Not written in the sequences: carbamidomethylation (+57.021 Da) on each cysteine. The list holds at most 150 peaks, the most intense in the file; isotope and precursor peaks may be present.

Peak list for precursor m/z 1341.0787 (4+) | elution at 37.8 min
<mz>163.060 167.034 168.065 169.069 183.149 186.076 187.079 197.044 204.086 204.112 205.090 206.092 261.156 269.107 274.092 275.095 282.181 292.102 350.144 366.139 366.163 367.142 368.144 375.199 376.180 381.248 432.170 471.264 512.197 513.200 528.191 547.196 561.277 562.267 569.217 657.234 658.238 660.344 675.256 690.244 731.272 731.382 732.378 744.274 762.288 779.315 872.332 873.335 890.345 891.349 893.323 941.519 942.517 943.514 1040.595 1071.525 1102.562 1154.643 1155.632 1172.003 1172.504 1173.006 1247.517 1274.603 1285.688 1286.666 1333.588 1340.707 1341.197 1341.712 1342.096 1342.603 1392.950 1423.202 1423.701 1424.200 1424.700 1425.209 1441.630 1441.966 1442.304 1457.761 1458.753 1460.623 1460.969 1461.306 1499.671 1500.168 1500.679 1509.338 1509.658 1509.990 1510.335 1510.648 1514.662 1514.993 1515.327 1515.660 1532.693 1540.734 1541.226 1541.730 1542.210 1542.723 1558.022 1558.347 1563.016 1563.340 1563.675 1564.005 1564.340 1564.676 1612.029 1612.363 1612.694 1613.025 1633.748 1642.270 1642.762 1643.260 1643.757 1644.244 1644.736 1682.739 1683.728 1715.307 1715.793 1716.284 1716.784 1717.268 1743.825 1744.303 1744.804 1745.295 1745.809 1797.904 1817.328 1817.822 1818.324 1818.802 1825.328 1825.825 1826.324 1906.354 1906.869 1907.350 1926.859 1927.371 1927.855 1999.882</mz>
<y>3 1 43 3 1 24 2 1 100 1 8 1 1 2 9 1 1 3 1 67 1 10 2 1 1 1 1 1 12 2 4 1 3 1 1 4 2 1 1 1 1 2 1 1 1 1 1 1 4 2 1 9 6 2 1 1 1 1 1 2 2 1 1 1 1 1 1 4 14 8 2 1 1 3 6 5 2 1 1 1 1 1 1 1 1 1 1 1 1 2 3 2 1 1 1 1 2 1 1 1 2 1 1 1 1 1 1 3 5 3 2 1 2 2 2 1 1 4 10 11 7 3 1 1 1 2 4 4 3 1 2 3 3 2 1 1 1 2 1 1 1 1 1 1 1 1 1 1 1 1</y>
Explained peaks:
261.156 y3
375.199 y4
561.277 y5
660.344 y6
731.382 y7
941.519 y9
471.264 y9^2
269.107 b2
432.170 b3
547.196 b4
675.256 b5
762.288 b6
890.345 b7
872.332 b7-H2O
168.065 HexNAc-2H2O
186.076 HexNAc-H2O
204.086 HexNAc
366.139 HexHexNAc
512.197 HexHexNAcFuc
528.191 Hex2HexNAc
1540.734 Y0^2
1642.270 Y1^2
282.181 internal PIA
381.248 internal VPIA
169.069 HexNAc-2H2O isotope
187.079 HexNAc-H2O isotope
205.090 HexNAc isotope
206.092 HexNAc 2nd isotope
367.142 HexHexNAc isotope
368.144 HexHexNAc 2nd isotope
513.200 HexHexNAcFuc isotope
873.335 b7-H2O isotope
891.349 b7 isotope
942.517 y9 isotope
943.514 y9 2nd isotope
1541.226 Y0^2 isotope
1541.730 Y0^2 2nd isotope
1642.762 Y1^2 isotope
1643.260 Y1^2 2nd isotope
1643.757 Y1^2 3rd isotope
Peptide call: MHYDQSQPPYYNVTAMNVPIAVWNGGK carrying about 2280 Da of N-glycan of unsettled composition, taking the precursor as the M+1 isotope peak 90%

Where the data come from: Digestion: trypsin. Spectra were acquired by HCD fragmentation.